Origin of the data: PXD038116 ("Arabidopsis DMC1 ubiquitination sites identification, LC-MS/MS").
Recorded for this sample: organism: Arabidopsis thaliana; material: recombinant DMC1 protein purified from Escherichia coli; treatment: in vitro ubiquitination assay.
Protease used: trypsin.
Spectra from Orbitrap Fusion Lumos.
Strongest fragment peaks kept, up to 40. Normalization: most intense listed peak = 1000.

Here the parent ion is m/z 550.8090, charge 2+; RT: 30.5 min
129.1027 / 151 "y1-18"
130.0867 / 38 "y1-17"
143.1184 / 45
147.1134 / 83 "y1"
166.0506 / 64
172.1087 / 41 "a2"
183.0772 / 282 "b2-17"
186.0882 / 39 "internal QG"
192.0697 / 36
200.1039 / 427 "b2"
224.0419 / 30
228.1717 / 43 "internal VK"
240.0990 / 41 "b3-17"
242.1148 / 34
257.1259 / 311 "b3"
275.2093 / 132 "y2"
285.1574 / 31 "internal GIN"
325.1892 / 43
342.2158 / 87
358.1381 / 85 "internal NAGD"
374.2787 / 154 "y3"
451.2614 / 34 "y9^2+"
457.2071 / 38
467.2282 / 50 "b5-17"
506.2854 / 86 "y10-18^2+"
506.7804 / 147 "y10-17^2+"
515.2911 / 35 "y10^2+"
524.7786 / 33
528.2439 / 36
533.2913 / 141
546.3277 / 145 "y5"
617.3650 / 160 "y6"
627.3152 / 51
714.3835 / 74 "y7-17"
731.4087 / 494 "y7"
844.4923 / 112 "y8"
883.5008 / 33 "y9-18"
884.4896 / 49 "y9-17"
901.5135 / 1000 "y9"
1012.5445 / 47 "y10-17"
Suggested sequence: AQGINAGDVKK
Chance of being right: 99%
Chemical formula: C46H81N15O16
Theoretical neutral mass: 1099.5986 Da
Matched intensity: 87%
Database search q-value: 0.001
Termini: one end was not made by the enzyme
Order taken from the database: G7-D8